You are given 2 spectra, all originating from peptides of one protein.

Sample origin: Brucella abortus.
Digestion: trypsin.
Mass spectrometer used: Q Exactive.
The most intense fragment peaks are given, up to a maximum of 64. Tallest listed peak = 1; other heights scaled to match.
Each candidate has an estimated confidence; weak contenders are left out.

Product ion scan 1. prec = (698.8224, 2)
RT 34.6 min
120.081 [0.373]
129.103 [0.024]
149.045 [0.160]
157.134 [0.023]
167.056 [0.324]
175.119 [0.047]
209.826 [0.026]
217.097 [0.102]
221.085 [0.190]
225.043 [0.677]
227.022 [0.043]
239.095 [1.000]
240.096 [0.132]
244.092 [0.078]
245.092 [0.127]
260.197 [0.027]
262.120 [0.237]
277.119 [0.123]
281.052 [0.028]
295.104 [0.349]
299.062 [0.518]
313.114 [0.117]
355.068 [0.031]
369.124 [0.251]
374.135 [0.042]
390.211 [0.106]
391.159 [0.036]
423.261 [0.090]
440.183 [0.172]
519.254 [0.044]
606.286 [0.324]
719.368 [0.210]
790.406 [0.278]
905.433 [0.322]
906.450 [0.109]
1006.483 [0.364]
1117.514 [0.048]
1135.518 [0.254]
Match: FNETDALSESQR (prob. 99%)
Fragment matches:
| m/z | ion |
|---|---|
| 120.081 | imm F |
| 175.119 | y1 |
| 245.092 | b2-17 |
| 262.120 | b2 |
| 374.135 | b3-17 |
| 390.211 | y3 |
| 391.159 | b3 |
| 519.254 | y4 |
| 606.286 | y5 |
| 719.368 | y6 |
| 790.406 | y7 |
| 905.433 | y8 |
| 1006.483 | y9 |
| 1117.514 | y10-18 |
| 1135.518 | y10 |

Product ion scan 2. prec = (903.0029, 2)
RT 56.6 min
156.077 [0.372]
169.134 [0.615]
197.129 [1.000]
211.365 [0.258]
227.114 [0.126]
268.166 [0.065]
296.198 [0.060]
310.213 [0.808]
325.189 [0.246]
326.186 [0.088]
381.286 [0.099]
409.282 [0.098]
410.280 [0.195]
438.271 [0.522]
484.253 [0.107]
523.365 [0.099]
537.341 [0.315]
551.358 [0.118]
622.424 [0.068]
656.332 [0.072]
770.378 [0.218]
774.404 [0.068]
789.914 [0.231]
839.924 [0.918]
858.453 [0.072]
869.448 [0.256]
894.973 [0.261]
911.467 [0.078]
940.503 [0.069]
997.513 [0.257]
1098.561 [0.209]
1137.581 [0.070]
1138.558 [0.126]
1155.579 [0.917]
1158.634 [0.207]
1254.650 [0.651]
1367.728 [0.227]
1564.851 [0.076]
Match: AGIPVIVGTGAVNTASAVAH (prob. 99%)
Fragment matches:
| m/z | ion |
|---|---|
| 156.077 | y1 |
| 169.134 | int PV-28 |
| 197.129 | int PV |
| 227.114 | y2 |
| 268.166 | int GIP |
| 310.213 | int IPV |
| 326.186 | y3 |
| 409.282 | int PVIV |
| 410.280 | a5 |
| 438.271 | b5 |
| 484.253 | y5 |
| 523.365 | a6 |
| 551.358 | b6 |
| 656.332 | y7 |
| 770.378 | y8 |
| 869.448 | y9 |
| 997.513 | y11 |
| 1098.561 | y12 |
| 1137.581 | y13-18 |
| 1138.558 | y13-17 |
| 1155.579 | y13 |
| 1254.650 | y14 |
| 1367.728 | y15 |

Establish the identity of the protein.
Dihydrodipicolinate synthase family protein (BruAb2_0940, F8WJU9).

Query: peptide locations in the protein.
AGIPVIVGTGAVNTASAVAH (70-89), FNETDALSESQR (280-291).

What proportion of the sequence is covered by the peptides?
The covered part amounts to 32 of 320 residues (10%).